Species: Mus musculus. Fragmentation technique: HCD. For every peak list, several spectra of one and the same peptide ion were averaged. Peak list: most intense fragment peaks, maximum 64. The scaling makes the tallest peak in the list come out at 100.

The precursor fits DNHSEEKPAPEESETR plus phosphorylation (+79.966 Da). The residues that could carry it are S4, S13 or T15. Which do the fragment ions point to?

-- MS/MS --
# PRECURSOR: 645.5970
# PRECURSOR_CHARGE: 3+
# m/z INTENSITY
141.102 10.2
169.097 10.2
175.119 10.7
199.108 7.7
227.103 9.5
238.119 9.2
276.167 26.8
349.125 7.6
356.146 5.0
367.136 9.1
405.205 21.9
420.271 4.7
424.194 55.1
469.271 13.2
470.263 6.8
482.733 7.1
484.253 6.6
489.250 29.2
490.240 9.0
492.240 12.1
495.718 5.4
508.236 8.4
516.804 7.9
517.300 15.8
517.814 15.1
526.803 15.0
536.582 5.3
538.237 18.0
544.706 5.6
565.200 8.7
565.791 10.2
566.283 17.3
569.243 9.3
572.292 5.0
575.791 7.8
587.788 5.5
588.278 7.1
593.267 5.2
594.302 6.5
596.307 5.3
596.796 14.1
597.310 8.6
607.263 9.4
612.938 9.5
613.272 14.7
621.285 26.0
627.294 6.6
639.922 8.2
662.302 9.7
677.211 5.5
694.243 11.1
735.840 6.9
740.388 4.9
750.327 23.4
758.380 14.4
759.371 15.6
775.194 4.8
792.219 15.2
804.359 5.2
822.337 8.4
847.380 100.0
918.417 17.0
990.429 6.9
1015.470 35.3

The peptide is DNHS[Phospho]EEKPAPEESETR; the site is S4. Judged by y7++ at 424.194, y7 at 847.380 and y9 at 1015.470, the fit is to S4 and not to S13. The modification must be on S4, not on T15, to fit y7++ at 424.194, y7 at 847.380 and y9 at 1015.470.

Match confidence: secure, 99%
Assignments:
y7: 847.380
y7++: 424.194
y9: 1015.470
y2: 276.167
y5: 621.285
y6: 750.327
y3: 405.205
y8: 918.417
b6: 792.219
prec-H3PO4+++ isotope: 613.272
y4: 492.240
b6-H3PO4: 694.243
y1: 175.119
PA internal: 169.097
PA-CO internal: 141.102
PE internal: 227.103
prec-H3PO4+++: 612.938
y15+++: 607.263
y14+++: 569.243
b3: 367.136
b5-H3PO4: 565.200
b7-H3PO4: 822.337
y9++: 508.236
prec-NH3+++: 639.922
PE-CO internal: 199.108
b3-H2O: 349.125
b9-H3PO4: 990.429
y13-H3PO4++: 735.840
b9++: 544.706
b9-H3PO4++: 495.718
PEE internal: 356.146
b6-NH3: 775.194